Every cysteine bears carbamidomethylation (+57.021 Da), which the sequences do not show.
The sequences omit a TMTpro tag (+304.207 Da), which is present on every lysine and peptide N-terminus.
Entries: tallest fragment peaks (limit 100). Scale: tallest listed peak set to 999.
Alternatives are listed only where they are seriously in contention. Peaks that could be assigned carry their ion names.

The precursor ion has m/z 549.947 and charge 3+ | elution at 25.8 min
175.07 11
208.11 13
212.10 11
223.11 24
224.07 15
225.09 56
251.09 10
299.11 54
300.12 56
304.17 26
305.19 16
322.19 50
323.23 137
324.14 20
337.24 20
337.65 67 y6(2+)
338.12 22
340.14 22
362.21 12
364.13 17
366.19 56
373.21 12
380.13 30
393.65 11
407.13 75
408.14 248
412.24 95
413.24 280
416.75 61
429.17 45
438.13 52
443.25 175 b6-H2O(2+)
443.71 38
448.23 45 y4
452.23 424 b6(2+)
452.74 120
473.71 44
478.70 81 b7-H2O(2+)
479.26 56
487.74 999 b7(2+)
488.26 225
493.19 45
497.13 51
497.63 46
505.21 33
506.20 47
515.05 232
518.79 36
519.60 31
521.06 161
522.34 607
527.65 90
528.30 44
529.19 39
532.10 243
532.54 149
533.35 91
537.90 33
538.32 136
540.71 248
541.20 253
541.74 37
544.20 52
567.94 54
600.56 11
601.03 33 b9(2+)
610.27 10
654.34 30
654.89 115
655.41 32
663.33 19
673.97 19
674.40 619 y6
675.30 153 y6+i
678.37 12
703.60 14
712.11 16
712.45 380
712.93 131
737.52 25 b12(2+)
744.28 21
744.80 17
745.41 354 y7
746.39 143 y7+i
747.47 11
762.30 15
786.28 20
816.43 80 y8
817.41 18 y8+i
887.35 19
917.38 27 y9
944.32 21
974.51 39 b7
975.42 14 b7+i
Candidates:
1. SHDSTAAPETTAR (0.99)
Modified residues: only the fixed ones | Elemental formula: C61[13C]7H111N19[15N]2O26 | Explained intensity: 37% | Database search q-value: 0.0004 | Neutral mass: 1646.819 Da | Order taken from the database: S1-S4, P8-E9, T10-A12

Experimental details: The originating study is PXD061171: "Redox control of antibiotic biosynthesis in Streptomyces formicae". Organism: Streptomyces formicae. Recorded for this sample: material: whole-cell biomass; medium: SFM agar; time: 5 days growth. Proteolysis was carried out with trypsin. The peptide ions were fragmented by CID; the mass spectrometer was Orbitrap Eclipse. Expect fragment mass errors of up to 0.5 m/z.